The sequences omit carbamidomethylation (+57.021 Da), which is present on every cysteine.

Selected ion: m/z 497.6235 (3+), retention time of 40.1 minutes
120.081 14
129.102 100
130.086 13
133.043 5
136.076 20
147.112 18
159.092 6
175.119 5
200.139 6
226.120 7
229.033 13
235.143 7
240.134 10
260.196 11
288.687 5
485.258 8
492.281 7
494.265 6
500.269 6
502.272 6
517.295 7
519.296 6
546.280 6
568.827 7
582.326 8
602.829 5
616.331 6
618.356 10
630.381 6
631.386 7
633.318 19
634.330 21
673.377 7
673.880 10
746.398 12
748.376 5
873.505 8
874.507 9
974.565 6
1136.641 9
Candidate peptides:
1. KQVYVDKLQELK, 99%
Mods: none
Monoisotopic mass: 1489.8504 Da
Precursor mass error: -1.2 ppm
Explained intensity: 59%
Protein: Heat shock 70 kDa protein 4L (HSPA4L, O95757)
Protein positions: 671-682
Protein's organism: Homo sapiens
Order not fixed by the main ion series: K1-Y4, D6-K7, Q9-E10
Fragment ions: y1-H2O+ 129.102; imm(Y) 136.076; y1+ 147.112; b2-H2O++ 120.081; y1-NH3+ 130.086; y2+ 260.196; b2-NH3+ 240.134; b5+ 618.356; y11-NH3++ isotope 673.880; y7+ 873.505; y11-NH3++ 673.377; y4+ 517.295; b4+ 519.296; b4-NH3+ 502.272; b8+ 974.565; b10++ 616.331; y5+ 630.381; y4-NH3+ 500.269

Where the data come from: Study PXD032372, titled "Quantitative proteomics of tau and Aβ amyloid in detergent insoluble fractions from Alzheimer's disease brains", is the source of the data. The specimen is from Homo sapiens. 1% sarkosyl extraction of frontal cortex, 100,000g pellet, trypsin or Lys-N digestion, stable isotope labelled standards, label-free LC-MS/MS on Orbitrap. Sample conditions: material: frontal cortex; clinical group: Alzheimer's disease. The proteins had been digested by Lys-N. MS instrument: Orbitrap Eclipse | fragmentation: HCD.